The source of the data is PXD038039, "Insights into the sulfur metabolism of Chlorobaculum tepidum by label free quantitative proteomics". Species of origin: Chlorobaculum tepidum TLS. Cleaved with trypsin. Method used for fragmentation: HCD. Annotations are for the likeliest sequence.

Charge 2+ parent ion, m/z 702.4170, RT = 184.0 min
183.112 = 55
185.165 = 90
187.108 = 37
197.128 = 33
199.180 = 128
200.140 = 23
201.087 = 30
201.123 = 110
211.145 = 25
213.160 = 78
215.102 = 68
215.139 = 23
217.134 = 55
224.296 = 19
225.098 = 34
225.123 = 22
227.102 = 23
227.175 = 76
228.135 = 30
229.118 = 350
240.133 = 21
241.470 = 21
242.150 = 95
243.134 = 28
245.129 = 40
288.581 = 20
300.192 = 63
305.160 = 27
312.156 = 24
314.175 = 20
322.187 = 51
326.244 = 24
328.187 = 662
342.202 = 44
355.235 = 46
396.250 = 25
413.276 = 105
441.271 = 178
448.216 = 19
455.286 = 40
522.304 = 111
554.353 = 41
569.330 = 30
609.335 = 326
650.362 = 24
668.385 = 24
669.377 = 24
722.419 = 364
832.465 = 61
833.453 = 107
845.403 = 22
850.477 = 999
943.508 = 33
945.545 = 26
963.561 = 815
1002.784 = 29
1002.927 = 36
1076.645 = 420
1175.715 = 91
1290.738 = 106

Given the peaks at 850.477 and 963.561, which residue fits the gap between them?
Observed 113.084, residue mass 113.084, matched to leucine or isoleucine (L/I).

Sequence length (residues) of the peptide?
12 residues.

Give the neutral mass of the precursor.
Mass (neutral) 1402.819 Da, computed as (m/z − 1.00728) × 2.

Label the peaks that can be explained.
m/z 850.477: y7
m/z 963.561: y8
m/z 328.187: b3
m/z 1076.645: y9
m/z 722.419: y6
m/z 229.118: b2
m/z 609.335: y5
m/z 441.271: b4
m/z 199.180: internal LI-CO
m/z 522.304: y4
m/z 201.123: a2
m/z 833.453: y7-NH3
m/z 1290.738: y11
m/z 413.276: a4
m/z 242.150: internal IQ
m/z 1175.715: y10
m/z 185.165: internal VL-CO
m/z 213.160: internal VL
m/z 227.175: internal LI
m/z 215.102: internal DV
m/z 300.192: a3
m/z 832.465: y7-H2O
m/z 322.187: y2
m/z 355.235: internal LIQ
m/z 554.353: b5
m/z 187.108: internal DV-CO
m/z 305.160: y2-NH3
m/z 945.545: y8-H2O
m/z 326.244: internal VLI

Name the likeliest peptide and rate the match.
IDVLIQISSIFR - almost certain, 99%